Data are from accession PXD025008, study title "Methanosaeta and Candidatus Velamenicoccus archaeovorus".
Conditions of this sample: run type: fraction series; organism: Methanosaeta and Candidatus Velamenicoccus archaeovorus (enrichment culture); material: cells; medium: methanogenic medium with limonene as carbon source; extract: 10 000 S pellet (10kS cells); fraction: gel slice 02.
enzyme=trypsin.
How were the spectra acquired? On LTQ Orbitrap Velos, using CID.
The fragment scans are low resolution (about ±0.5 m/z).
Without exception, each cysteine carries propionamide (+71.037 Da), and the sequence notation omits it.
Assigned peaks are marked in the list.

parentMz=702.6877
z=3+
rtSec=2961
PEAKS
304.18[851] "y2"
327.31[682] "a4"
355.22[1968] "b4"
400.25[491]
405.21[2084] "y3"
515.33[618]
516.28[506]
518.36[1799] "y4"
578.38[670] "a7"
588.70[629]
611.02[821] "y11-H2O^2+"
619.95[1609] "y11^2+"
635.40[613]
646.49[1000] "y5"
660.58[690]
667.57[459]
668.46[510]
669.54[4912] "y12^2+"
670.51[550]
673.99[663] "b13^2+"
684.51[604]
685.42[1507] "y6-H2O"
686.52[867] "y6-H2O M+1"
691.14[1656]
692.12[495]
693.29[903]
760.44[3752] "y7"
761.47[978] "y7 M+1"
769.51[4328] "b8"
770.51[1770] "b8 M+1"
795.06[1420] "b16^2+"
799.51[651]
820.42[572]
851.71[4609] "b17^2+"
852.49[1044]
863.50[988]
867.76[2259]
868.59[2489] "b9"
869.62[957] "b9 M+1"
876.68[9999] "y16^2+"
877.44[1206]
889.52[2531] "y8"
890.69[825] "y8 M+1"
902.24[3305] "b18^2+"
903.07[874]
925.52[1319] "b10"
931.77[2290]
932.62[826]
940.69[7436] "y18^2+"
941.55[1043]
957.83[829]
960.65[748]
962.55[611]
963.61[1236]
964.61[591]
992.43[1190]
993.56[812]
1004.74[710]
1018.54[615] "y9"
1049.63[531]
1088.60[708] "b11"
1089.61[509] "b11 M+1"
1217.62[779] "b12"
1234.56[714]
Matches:
#1 LIGAPPGYVGYEEGGQLTER (0.99)
Modifications: none; Calculated mass: 2105.0429 Da; Matched intensity: 70%; Backbone bonds with an ion: 12 of 19; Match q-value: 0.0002; Observed mass: 2105.041 Da